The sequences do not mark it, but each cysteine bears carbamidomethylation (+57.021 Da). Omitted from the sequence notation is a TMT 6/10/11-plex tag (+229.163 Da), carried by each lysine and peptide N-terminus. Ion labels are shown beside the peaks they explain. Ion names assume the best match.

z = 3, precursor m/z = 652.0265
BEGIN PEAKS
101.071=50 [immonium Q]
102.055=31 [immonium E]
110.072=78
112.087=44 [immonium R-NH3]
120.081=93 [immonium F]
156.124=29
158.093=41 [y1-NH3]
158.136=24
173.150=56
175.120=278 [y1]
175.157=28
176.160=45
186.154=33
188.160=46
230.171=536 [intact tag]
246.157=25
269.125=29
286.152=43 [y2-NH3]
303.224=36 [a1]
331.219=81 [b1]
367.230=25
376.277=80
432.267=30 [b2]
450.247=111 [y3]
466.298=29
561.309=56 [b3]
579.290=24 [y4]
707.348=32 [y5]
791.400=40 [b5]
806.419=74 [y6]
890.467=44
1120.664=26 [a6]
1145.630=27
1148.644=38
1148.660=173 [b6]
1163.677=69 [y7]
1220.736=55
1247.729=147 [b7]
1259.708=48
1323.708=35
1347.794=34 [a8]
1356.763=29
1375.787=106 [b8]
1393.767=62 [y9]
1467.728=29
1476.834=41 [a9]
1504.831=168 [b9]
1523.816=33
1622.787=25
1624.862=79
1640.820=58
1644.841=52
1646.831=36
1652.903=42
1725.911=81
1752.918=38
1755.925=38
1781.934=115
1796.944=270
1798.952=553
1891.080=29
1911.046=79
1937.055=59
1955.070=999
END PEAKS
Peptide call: TTETEKVQEFQR (secure)
Modified residues: only the fixed ones
Formula: C79[13C]8H142N20[15N]2O28
Calculated monoisotopic mass: 1953.0573 Da
Precursor error: +0.2 ppm
Matched intensity: 42%
Cleavages seen: 9 of 11
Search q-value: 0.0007
Protein match: RalA-binding protein 1 (RALBP1, Q15311)
Measured neutral mass: 1953.058 Da
Stretches of unproven order: T4-E5, F10-Q11

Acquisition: organism=Homo sapiens. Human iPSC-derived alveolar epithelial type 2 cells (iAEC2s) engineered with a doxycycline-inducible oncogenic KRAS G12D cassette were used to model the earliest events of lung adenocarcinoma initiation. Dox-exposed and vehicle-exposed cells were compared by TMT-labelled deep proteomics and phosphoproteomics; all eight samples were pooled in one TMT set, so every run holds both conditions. Sample conditions: strain: iPSC line with NKX2-1 GFP and SFTPC tdTomato reporters; material: iPSC-derived alveolar epithelial type 2 cells; genotype: doxycycline-inducible KRAS G12D in AAVS1; extract: whole proteome; tmt mix: doxycycline vs vehicle. Proteolysis: trypsin. Instrument = Q Exactive HF-X. Where isotope peaks gave a fragment's charge, it was converted to its singly charged m/z.